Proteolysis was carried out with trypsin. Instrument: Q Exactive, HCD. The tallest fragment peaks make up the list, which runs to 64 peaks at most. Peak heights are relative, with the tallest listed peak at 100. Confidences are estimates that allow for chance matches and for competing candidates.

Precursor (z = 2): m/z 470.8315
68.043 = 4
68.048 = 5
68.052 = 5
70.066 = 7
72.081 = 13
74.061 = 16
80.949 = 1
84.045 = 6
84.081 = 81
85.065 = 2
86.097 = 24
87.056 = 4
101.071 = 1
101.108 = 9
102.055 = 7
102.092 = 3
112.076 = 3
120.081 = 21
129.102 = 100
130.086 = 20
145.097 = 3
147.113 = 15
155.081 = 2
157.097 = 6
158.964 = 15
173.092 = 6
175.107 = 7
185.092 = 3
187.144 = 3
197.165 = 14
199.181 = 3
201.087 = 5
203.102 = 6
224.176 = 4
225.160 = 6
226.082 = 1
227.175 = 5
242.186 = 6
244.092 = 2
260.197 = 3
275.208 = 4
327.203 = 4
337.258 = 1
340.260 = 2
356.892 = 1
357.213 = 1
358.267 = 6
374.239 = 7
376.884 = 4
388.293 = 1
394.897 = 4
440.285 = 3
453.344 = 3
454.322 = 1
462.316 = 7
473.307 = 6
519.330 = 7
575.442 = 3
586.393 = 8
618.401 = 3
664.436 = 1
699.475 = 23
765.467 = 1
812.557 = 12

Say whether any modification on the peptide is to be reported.
None.

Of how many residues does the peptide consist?
It has 8 residues.

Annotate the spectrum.
147.11 (y1 +K), 260.20 (y2 +L), 374.24 (y3 +N), 473.31 (y4 +V), 586.39 (y5 +L), 699.48 (y6 +L), 812.56 (y7 +L), 242.19 (b2 +KL), 129.10 (y1-H2O), 130.09 (y1-NH3), 357.21 (y3-NH3), 224.18 (b2-H2O), 225.16 (b2-NH3), 337.26 (b3-H2O), 275.21 (b5-H2O²⁺), 664.44 (b6-NH3), 101.11 (a1), 462.32 (parent-NH3²⁺), 327.20 (internal LVN), 340.26 (internal LLL), 440.29 (internal LLVN), 72.08 (immonium V), 84.08 (immonium K-NH3), 86.10 (immonium L/I), 87.06 (immonium N)

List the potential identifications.
KLLLVNLK, 99%